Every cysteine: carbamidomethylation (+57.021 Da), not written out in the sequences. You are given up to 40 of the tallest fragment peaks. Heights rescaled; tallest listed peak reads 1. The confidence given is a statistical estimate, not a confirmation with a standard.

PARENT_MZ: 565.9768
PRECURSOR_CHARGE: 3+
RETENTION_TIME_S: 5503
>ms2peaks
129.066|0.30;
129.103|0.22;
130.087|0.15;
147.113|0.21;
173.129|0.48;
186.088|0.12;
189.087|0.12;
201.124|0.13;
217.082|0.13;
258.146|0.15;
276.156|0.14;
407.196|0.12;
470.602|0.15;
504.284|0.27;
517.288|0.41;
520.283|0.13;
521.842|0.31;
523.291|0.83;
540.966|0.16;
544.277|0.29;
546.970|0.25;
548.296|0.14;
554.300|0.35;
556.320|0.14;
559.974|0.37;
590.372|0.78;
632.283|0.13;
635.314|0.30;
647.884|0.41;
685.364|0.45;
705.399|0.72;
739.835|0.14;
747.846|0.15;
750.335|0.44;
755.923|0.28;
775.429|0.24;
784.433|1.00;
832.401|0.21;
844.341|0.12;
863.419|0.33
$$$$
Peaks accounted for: y9(2+) = 521.842, y10(2+) +H = 590.372, y11(2+) +D = 647.884, y12(2+) +D = 705.399, y13(2+) +T = 755.923, y13(3+) = 504.284, y14(2+) +G = 784.433, y14(3+) = 523.291, y15(3+) +A = 546.970, b2 +GA = 129.066, b3 +G = 186.088, y14-H2O(2+) = 775.429, p-H2O(3+) = 559.974
Potential peptides:
1) GAGTDDHTLIRVVVSR | 90%
Modifications: none; Calculated mass: 1694.9064 Da; Error: +1.3 ppm; Explained intensity: 50%; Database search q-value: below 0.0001; Source protein: Annexin A5 (Anxa5, P48036); Species: Mus musculus; Observed mass: 1694.909 Da; Stretches of unproven order: T8-R16
Apparently also in the isolation window: TVRQAEM(+15.99)LDDLMEK, 3+, precursor 565.61. Ions: y1 = 147.113, b2 = 201.124, y2 = 276.156, y3 = 407.196, y4 = 520.283, b5 = 556.320, b6 = 685.364, y6 = 750.335, b7 = 832.401, y7 = 863.419

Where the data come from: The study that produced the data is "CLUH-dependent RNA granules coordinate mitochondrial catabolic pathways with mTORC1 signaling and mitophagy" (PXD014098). The sample derives from Mus musculus. Experimental condition: material: primary hepatocytes; genotype: liver-specific Cluh knockout. Proteins were digested with trypsin. Fragmentation: HCD; instrument: Q Exactive.